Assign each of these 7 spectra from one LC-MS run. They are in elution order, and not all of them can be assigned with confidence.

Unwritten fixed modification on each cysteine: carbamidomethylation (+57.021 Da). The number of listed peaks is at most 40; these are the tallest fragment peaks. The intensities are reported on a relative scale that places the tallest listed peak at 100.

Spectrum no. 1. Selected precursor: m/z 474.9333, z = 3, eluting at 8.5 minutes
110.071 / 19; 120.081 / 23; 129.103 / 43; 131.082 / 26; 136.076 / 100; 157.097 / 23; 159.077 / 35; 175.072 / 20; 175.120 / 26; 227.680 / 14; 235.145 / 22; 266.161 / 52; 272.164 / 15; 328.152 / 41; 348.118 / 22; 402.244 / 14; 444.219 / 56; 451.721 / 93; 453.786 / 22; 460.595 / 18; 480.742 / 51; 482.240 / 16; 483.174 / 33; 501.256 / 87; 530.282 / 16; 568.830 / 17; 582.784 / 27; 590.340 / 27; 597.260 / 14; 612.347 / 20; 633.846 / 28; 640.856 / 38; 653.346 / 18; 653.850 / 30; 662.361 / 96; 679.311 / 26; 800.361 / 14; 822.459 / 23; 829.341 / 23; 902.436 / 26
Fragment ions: 175.12 = y_1 +R, 444.22 = y_4 +PGD, 822.46 = y_7 +HLK, 590.34 = y_10 2+ +SVK(carb), 633.85 = y_11 2+ +S, 662.36 = y_12 2+ +G, 157.10 = b_2 +VG, 653.35 = y_12-H2O 2+, 653.85 = y_12-NH3 2+, 129.10 = a_2, 110.07 = imm(H)
Plausible peptides:
1. VGSSVK(carb)HLKPGDR, probability 30%
2. (carb)-VGSSVKHLKPGDR, probability 20%
The fragments leave the site open.
Measured neutral mass: 1421.778 Da

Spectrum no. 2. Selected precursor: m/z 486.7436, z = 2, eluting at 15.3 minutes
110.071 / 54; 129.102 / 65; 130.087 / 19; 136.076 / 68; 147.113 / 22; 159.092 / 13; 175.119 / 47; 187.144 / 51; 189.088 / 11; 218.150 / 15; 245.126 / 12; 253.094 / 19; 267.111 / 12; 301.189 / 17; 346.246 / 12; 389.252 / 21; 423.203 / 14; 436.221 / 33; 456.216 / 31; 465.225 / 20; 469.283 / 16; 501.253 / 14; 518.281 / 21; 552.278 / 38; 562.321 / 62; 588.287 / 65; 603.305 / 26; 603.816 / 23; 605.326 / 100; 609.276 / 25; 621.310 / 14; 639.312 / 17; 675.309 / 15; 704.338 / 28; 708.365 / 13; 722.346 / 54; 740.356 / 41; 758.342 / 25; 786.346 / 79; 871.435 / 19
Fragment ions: 175.12 = y_1 +R, 501.25 = y_3 +YY, 588.29 = y_4 +S, 675.31 = y_5 +S, 758.34 = y_6 +T(-h2o), 871.44 = y_7 +I, 436.22 = y_7 2+, 187.14 = a_2, 136.08 = imm(Y)
Plausible peptides:
1. TIT(-h2o)SSYYR, probability 85%
PTMs: dehydration on T3; Share of listed intensity explained: 27%; Measured neutral mass: 971.473 Da; Residues the ladder does not order: none

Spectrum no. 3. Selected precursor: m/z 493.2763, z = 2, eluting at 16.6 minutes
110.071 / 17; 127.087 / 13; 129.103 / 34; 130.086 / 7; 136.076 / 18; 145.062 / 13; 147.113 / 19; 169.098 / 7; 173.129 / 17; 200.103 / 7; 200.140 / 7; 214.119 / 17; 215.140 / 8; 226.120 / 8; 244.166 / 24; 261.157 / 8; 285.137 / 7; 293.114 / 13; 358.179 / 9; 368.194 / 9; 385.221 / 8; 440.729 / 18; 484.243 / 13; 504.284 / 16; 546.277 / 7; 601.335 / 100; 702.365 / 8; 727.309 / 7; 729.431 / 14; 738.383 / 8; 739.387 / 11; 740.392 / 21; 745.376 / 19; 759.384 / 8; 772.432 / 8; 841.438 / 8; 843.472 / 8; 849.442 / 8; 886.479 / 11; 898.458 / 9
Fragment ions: 147.11 = y_1 +K, 244.17 = y_2 +P, 504.28 = y_4 +PY, 601.34 = y_5 +P, 772.43 = y_6 +K(carb), 886.48 = y_7 +N, 214.12 = b_2 +VN, 385.22 = b_3 +K(carb), 129.10 = y_1-H2O, 130.09 = y_1-NH3, 368.19 = b_3-NH3, 358.18 = int PPY, 136.08 = imm(Y)
Plausible peptides:
1. VNK(carb)PPYPK, probability 90%
PTMs: carbamylation on K3; Share of listed intensity explained: 49%; Measured neutral mass: 984.538 Da; Residues the ladder does not order: P5-Y6

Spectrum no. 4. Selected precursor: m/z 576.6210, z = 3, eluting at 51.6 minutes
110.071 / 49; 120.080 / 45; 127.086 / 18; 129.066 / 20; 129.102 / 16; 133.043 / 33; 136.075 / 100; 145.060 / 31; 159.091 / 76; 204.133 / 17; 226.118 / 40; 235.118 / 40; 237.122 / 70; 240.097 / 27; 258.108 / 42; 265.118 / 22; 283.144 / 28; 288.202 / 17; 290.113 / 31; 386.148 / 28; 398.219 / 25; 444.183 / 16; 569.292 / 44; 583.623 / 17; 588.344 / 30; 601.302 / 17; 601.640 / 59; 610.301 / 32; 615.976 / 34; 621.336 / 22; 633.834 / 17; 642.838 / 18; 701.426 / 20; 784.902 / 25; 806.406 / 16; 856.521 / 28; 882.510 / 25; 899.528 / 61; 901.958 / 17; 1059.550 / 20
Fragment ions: 288.20 = y_2 +IR, 588.34 = y_4 +K(carb)E, 701.43 = y_5 +I, 899.53 = y_7 +PT, 1059.55 = y_8 +C, 642.84 = y_10 2+ +PQ, 258.11 = b_2 +EQ, 444.18 = b_3 +W, 882.51 = y_7-NH3, 633.83 = y_10-H2O 2+, 240.10 = b_2-H2O, 386.15 = int PQC, 133.04 = imm(C(cam)), 159.09 = imm(W)
Plausible peptides:
1. EQWPQCPTIK(carb)EIR, probability 85%
PTMs: carbamylation on K10; Share of listed intensity explained: 33%; Measured neutral mass: 1726.841 Da; Residues the ladder does not order: E1-Q2, P4-Q5, P7-T8, K10-E11, I12-R13

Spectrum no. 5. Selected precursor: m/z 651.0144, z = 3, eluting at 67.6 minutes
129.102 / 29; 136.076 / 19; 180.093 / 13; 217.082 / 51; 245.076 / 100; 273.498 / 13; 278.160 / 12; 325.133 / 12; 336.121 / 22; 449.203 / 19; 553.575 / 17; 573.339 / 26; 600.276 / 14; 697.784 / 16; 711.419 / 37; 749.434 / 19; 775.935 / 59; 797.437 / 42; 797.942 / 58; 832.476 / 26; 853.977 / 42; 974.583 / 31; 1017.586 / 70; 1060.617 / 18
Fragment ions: 749.43 = y_6, 1017.59 = y_8 +PK(carb), 573.34 = y_9 2+ +K, 711.42 = y_11 2+ +YL, 797.44 = y_13 2+ +GD, 853.98 = y_14 2+ +L, 245.08 = b_2 +DE, 217.08 = a_2, 336.12 = int GDY, 449.20 = int LGDY, 136.08 = imm(Y), 797.94 = y_13 2+ M+1
Plausible peptides:
1. DELGDYLKPK(carb)YLAQVR, probability 25%
2. DELGDYLK(carb)PKYLAQVR, probability 10%
The fragments leave the site open.
Measured neutral mass: 1950.021 Da

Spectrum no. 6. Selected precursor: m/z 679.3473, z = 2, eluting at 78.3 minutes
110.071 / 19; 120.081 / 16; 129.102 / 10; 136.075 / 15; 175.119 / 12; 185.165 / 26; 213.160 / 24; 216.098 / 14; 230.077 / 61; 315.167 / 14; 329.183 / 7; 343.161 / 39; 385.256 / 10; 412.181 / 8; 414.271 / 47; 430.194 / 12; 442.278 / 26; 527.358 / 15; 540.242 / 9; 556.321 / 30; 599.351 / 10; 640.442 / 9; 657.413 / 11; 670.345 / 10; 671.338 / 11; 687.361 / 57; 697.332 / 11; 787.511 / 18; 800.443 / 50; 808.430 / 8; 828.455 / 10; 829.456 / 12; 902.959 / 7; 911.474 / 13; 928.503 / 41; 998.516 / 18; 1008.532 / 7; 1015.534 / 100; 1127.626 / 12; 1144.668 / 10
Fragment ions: 175.12 = y_1 +R, 385.26 = y_3 +PI, 442.28 = y_4 +G, 556.32 = y_5 +N, 687.36 = y_6 +M, 800.44 = y_7 +L, 928.50 = y_8 +Q, 1015.53 = y_9 +S, 230.08 = b_2 +(carb)-DA, 343.16 = b_3 +L, 430.19 = b_4 +S, 671.34 = b_6 +QL, 911.47 = y_8-NH3, 998.52 = y_9-NH3, 412.18 = b_4-H2O, 540.24 = b_5-H2O, 315.17 = a_3, 670.35 = prec-H2O 2+, 216.10 = int SQ, 329.18 = int LSQ
Plausible peptides:
1. (carb)-DALSQLMNGPIR, probability 85%
PTMs: carbamylation on the N-terminus; Share of listed intensity explained: 65%; Measured neutral mass: 1356.680 Da; Residues the ladder does not order: D1-A2, P10-I11

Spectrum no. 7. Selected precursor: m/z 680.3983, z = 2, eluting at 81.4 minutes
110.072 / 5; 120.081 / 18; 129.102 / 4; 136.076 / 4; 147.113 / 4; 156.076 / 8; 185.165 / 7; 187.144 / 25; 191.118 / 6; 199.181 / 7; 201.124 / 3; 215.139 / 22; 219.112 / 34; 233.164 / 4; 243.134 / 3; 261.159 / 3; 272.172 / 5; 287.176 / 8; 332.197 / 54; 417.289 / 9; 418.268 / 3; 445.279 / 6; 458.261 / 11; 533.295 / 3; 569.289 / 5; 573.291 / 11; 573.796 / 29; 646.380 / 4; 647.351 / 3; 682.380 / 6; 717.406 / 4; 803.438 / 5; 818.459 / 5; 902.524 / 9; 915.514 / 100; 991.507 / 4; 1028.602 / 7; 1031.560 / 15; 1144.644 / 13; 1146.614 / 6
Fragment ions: 147.11 = y_1 +K, 418.27 = y_4 +ALS, 533.30 = y_5 +D, 646.38 = y_6 +L, 717.41 = y_7 +A, 818.46 = y_8 +T, 915.51 = y_9 +P, 458.26 = y_9 2+, 1028.60 = y_10 +I, 219.11 = b_2 +FA, 332.20 = b_3 +L, 445.28 = b_4 +I, 129.10 = y_1-H2O, 191.12 = a_2, 417.29 = a_4, 201.12 = int LS, 569.29 = int PTALDA, 120.08 = imm(F)
Plausible peptides:
1. FALIPTALDALSK, probability 75%
2. FALLPTALDALSK, probability 25%
The sequence fits with Ile and with Leu.
Measured neutral mass: 1358.782 Da

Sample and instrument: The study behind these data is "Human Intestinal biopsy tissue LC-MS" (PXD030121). The biological material was derived from Homo sapiens. Conditions of this sample: material: colon biopsy tissue; clinical group: severe ulcerative colitis; treatment: none (no infliximab history). Protease: trypsin. Spectra were acquired by HCD fragmentation; the instrument was Orbitrap Exploris 480.